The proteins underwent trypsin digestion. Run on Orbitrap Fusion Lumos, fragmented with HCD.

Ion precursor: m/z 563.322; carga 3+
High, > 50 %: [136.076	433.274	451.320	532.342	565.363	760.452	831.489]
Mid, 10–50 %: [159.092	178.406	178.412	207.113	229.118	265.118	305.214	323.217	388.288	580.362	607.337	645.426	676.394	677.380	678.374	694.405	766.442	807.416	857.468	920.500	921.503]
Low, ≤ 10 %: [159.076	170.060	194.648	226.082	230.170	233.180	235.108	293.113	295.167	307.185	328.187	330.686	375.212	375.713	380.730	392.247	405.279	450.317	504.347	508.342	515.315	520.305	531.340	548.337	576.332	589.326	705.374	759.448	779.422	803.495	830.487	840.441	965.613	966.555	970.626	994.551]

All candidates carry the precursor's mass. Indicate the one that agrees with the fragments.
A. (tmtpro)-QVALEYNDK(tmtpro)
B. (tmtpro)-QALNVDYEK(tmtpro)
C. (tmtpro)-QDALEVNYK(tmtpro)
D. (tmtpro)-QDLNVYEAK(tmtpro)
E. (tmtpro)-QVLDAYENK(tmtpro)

E fits best. For the b and y ions, the match counts are 3 for A, 3 for B, 2 for C, 2 for D and 10 for E.

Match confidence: secure
What each peak is:
y1: 451.320
y2: 565.363
y3: 694.405
y4: 857.468
b1: 433.274
b2: 532.342
b3: 645.426
b4: 760.452
b5: 831.489
b6: 994.551
y2-NH3: 548.337
y3-H2O: 676.394
y3-NH3: 677.380
y4-NH3: 840.441
b2-NH3: 515.315
a1: 405.279
a2: 504.347
a5: 803.495
a6: 966.555
int(AY-CO): 207.113
int(LD): 229.118
int(AY): 235.108
int(YE-CO): 265.118
int(YE): 293.113
int(VLD): 328.187
immonium Y: 136.076
intact tag: 305.214